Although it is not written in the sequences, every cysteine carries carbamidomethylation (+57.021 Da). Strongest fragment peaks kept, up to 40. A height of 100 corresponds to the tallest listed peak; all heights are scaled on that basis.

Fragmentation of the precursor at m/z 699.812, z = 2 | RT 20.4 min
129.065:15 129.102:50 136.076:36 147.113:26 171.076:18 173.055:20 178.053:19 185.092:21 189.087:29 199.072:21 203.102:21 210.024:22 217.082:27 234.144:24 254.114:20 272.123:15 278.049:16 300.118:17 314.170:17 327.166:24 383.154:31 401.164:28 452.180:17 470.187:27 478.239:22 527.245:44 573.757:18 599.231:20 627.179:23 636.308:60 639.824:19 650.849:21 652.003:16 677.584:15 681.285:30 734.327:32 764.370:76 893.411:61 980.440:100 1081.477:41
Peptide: ESTTSEQSARMTA
Confidence: 0.99
Other possibilities: none in contention
Bonds covered: 7 of 12
From protein: ATP synthase F(1) complex subunit gamma, mitochondrial (ATP5F1C, P36542)
Location: 244-256
Organism: Homo sapiens
Order taken from the database: E1-S2, S8-A9, R10-A13
Peak assignments:
980.440 y9+
764.370 y7+
893.411 y8+
636.308 y6+
1081.477 y10+
189.087 a2+
401.164 b4-H2O+
217.082 b2+
478.239 y4+
199.072 b2-H2O+
185.092 internal TT-H2O
203.102 internal TT
300.118 b3-H2O+

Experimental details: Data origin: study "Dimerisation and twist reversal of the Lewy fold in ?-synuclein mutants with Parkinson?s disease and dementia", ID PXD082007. Biological source: Homo sapiens. Proteins were proteolysed with trypsin. Fragmentation was done with HCD.